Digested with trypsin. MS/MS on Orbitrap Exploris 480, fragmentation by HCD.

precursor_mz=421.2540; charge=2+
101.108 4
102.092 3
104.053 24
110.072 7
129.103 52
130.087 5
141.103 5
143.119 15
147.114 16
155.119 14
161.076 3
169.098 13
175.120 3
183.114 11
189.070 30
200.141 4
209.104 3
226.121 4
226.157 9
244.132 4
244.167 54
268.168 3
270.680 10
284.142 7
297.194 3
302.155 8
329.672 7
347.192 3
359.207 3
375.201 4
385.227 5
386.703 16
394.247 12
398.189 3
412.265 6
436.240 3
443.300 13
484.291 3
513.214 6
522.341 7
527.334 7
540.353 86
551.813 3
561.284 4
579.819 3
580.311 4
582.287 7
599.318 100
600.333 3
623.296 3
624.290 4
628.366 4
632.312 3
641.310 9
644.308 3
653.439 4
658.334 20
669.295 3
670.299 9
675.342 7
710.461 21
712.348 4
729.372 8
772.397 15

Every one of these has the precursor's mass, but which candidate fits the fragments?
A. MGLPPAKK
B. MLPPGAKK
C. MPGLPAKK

Answer: A
b and y ions matched: 8 for A, 2 for B and 3 for C.

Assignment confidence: confident
Fragment annotation:
| m/z | ion |
|---|---|
| 540.353 | y5 |
| 129.103 | y1-H2O |
| 189.070 | b2 |
| 104.053 | immonium M |
| 710.461 | y7 |
| 147.114 | y1 |
| 443.300 | y4 |
| 394.247 | int(PPAK) |
| 270.680 | y5 2+ |
| 302.155 | b3 |
| 284.142 | b3-H2O |
| 130.087 | y1-NH3 |
| 653.439 | y6 |
| 101.108 | immonium K |
| 161.076 | a2 |
| 297.194 | int(PAK) |
| 268.168 | int(GLP) |